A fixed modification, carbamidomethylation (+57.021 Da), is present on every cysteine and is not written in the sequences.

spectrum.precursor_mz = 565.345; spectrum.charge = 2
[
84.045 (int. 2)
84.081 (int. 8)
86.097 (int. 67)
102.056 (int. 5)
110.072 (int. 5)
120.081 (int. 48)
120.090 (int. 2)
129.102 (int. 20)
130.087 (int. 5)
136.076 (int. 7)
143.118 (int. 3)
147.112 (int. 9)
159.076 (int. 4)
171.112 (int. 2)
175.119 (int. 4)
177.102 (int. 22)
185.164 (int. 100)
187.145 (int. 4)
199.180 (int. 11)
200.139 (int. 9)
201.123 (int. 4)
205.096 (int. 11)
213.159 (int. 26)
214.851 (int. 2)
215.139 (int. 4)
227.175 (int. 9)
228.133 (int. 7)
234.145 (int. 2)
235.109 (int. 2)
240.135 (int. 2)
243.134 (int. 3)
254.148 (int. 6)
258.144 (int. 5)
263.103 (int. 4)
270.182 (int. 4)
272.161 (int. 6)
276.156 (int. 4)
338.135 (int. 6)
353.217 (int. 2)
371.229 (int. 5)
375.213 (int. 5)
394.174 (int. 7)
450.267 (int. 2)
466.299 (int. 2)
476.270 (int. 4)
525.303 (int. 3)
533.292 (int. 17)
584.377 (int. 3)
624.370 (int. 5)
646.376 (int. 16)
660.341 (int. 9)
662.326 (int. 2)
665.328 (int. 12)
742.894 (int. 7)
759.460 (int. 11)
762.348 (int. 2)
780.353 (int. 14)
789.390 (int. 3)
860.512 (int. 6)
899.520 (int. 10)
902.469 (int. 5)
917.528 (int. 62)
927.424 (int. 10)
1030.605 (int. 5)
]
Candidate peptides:
1) VIGTLLGTVEK, near certain, 99%
Modifications: none | Calculated mass: 1128.6754 Da | Explained intensity: 67% | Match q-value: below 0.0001 | From protein: Eukaryotic translation initiation factor 3 subunit F (A0A7M6UMU5) | Protein positions: 31-41 | Species: Nasonia vitripennis | Precursor neutral mass: 1128.675 Da | Residues the ladder does not order: T8-V9
Fragment annotation: y1 147.112 | y2 276.156 | y4 476.270 | y5 533.292 | y6 646.376 | y7 759.460 | y8 860.512 | y9 917.528 | y10 1030.605 | b2 213.159 | b3 270.182 | b4 371.229 | y1-H2O 129.102 | y1-NH3 130.087 | y2-H2O 258.144 | y9-H2O 899.520 | y9-H2O^2 450.267 | b4-H2O 353.217 | b5-H2O 466.299 | a2 185.164 | int. IG-CO 143.118 | int. GT 159.076 | int. IG 171.112 | int. TL-CO 187.145 | int. LL-CO 199.180 | int. TV 201.123 | int. TL 215.139 | int. LL 227.175 | int. IGT-H2O 254.148 | int. IGT 272.161 | Imm-E-H2O 84.045 | Imm-K-NH3 84.081 | Imm-L/I 86.097 | Imm-E 102.056

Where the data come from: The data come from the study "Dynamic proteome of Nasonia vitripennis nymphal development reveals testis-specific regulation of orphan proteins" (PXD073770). Species sampled: Nasonia vitripennis. Proteins were cut into peptides with trypsin. The instrument was Q Exactive HF.